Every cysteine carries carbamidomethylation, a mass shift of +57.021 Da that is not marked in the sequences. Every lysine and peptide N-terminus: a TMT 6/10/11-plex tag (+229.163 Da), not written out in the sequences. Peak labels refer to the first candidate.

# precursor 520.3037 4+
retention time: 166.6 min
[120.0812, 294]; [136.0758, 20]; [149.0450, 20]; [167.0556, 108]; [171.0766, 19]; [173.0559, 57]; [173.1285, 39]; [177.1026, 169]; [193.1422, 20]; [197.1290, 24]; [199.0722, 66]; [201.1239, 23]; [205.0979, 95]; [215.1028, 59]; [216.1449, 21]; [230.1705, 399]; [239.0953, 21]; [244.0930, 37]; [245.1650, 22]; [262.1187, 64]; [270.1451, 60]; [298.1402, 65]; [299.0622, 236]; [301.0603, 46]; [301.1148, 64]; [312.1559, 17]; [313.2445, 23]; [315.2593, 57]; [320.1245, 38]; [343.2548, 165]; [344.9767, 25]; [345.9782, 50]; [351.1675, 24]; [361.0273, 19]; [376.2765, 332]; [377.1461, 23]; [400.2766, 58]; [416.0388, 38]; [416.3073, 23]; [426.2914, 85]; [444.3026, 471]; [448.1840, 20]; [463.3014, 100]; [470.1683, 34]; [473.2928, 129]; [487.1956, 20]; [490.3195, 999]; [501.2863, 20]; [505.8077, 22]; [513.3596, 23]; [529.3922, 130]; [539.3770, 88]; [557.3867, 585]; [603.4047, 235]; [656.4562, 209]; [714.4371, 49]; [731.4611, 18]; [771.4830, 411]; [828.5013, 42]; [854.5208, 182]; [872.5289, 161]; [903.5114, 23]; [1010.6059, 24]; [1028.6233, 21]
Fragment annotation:
mz,ion
376.2765,y1
490.3195,y2
603.4047,y3
731.4611,y4
903.5114,y6
343.2548,b1
444.3026,b2
557.3867,b3
656.4562,b4
771.4830,b5
872.5289,b6
1028.6233,b8
473.2928,y2-NH3
714.4371,y4-NH3
426.2914,b2-H2O
539.3770,b3-H2O
854.5208,b6-H2O
1010.6059,b8-H2O
315.2593,a1
416.3073,a2
529.3922,a3
173.0559,int(GD)
173.1285,int(TV-CO)
177.1026,int(GF-CO)
201.1239,int(TV)
205.0979,int(GF)
215.1028,int(VD)
244.0930,int(DQ)
262.1187,int(GFG)
301.1148,int(GDQ)
320.1245,int(FGD)
377.1461,int(GFGD)
448.1840,int(FGDQ)
120.0812,immonium F
230.1705,whole tag
Proposed peptide: LTIVDTVGFGDQINK
Match confidence: 0.99
Modifications: only the fixed ones
Chemical formula: C88[13C]8H158N20[15N]2O28
Theoretical neutral mass: 2077.1825 Da
Precursor mass error: +1.5 ppm
Matched intensity: 82%
Bond coverage: 12 of 14
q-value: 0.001
From protein: Septin-11 (SEPTIN11, Q9NVA2)
Position in protein: 96-110
Taxon: Homo sapiens
Neutral mass: 2077.186 Da

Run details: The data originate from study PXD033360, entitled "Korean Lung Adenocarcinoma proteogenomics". The sample under study is from Homo sapiens. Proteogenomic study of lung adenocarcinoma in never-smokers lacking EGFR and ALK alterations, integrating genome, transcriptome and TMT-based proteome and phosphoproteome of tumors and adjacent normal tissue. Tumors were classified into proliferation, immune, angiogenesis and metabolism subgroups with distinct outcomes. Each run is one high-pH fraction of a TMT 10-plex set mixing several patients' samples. Recorded for this sample: material: lung tissue; clinical group: never-smoker lung adenocarcinoma without EGFR or ALK alteration; extract: tryptic peptides, high-pH reversed-phase fraction, global proteome; fraction: 11. Proteins were proteolysed with trypsin. The measurements used Q Exactive as the mass spectrometer and HCD for fragmentation.